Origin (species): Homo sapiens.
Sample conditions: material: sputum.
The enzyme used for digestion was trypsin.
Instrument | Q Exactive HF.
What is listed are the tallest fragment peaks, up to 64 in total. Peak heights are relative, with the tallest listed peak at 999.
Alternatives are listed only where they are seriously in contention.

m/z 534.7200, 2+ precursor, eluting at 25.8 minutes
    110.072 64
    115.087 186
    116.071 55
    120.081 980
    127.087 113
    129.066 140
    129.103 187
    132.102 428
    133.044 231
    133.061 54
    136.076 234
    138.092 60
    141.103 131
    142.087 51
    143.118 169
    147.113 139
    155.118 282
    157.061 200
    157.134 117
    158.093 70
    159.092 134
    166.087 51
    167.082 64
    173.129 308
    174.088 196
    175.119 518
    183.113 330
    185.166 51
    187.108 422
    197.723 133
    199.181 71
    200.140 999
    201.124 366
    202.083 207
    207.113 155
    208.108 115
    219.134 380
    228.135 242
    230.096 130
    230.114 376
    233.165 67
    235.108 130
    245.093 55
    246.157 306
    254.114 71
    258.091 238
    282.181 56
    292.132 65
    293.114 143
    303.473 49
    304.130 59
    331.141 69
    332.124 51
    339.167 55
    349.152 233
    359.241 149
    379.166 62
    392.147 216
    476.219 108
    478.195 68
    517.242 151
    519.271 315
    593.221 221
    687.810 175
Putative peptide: NSFEDPC[+57.0215]SL [0.99]
Mods: carbamidomethylation on C7
Formula: C44H65N11O18S
Explained intensity: 31%
Observed mass: 1067.425 Da
Cleavage: one end was not made by the enzyme
Residues whose order the peaks leave open: N1-S2
Identified fragments:
    110.072 64 = ?
    115.087 186 = ?
    116.071 55 = ?
    120.081 980 = imm(F)
    127.087 113 = ?
    129.066 140 = ?
    129.103 187 = ?
    132.102 428 = y(1)
    133.044 231 = imm(C(cam))
    133.061 54 = ?
    136.076 234 = ?
    138.092 60 = ?
    141.103 131 = ?
    142.087 51 = ?
    143.118 169 = ?
    147.113 139 = ?
    155.118 282 = ?
    157.061 200 = ?
    157.134 117 = ?
    158.093 70 = ?
    159.092 134 = ?
    166.087 51 = ?
    167.082 64 = ?
    173.129 308 = ?
    174.088 196 = a(2)
    175.119 518 = ?
    183.113 330 = ?
    185.166 51 = ?
    187.108 422 = ?
    197.723 133 = ?
    199.181 71 = ?
    200.140 999 = ?
    201.124 366 = y(2)-18
    202.083 207 = b(2)
    207.113 155 = ?
    208.108 115 = ?
    219.134 380 = y(2)
    228.135 242 = ?
    230.096 130 = ?
    230.114 376 = ?
    233.165 67 = ?
    235.108 130 = ?
    245.093 55 = ?
    246.157 306 = ?
    254.114 71 = ?
    258.091 238 = ?
    282.181 56 = ?
    292.132 65 = ?
    293.114 143 = ?
    303.473 49 = ?
    304.130 59 = ?
    331.141 69 = b(3)-18
    332.124 51 = b(3)-17
    339.167 55 = ?
    349.152 233 = b(3)
    359.241 149 = ?
    379.166 62 = y(3)
    392.147 216 = internal-FED
    476.219 108 = y(4)
    478.195 68 = b(4)
    517.242 151 = ?
    519.271 315 = ?
    593.221 221 = b(5)
    687.810 175 = ?